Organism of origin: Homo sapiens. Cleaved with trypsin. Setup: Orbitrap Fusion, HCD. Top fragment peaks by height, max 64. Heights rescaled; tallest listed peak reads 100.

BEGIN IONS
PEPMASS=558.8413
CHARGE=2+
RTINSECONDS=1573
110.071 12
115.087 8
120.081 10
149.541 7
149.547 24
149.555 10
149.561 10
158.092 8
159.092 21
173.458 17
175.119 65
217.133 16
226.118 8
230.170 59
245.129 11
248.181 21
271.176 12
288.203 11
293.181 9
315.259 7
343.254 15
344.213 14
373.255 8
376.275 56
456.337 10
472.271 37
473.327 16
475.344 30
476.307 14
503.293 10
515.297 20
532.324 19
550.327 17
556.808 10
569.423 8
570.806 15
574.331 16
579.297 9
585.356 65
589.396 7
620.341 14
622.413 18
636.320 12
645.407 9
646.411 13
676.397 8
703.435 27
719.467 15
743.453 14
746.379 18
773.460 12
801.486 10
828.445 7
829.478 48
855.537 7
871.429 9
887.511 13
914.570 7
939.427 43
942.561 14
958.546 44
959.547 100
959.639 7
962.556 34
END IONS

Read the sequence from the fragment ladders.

The precursor is at m/z 558.8413, its charge is 2+, and its neutral mass is 1115.668 Da.

y ions in order from the C-terminus, measured from water plus a proton (19.018):
y1 175.119: +156.101 = R
y2 288.203: +113.084 = L/I
y4 532.324: +244.121 = a gap, perhaps F + P, or L/I + M
y5 645.407: +113.083 = L/I
y6 773.460: +128.053 = Q
From the final y ion to the whole peptide (MH+): 343.22 = N with the terminal +229.16

b series, read from the N-terminus, starting from a proton (1.007):
b1 344.213: +343.206 = N with the terminal +229.16
b2 472.271: +128.058 = Q
b3 585.356: +113.085 = L/I
b5 829.478: +244.122 = a gap, perhaps F + P, or L/I + M
b6 942.561: +113.083 = L/I
From the end of the b ladder to the whole peptide (MH+, less water): 156.10 = R

Combined: (tmt)-NQL<gap 244.122>LR. These steps give only the mass of each gap. I and L are not distinguished.

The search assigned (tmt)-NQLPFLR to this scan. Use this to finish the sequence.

244.122 = PF (calculated 244.121)
Whole peptide: calculated 1115.665 Da, measured 1115.668.

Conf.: secure, 98%
Peak labels: 120.081 -> immonium F; 158.092 -> y1-NH3; 175.119 -> y1; 230.170 -> cleaved tag; 271.176 -> y2-NH3; 288.203 -> y2; 344.213 -> b1; 472.271 -> b2; 515.297 -> y4-NH3; 532.324 -> y4; 550.327 -> parent-NH3++; 585.356 -> b3; 645.407 -> y5; 773.460 -> y6; 801.486 -> a5; 829.478 -> b5; 914.570 -> a6; 942.561 -> b6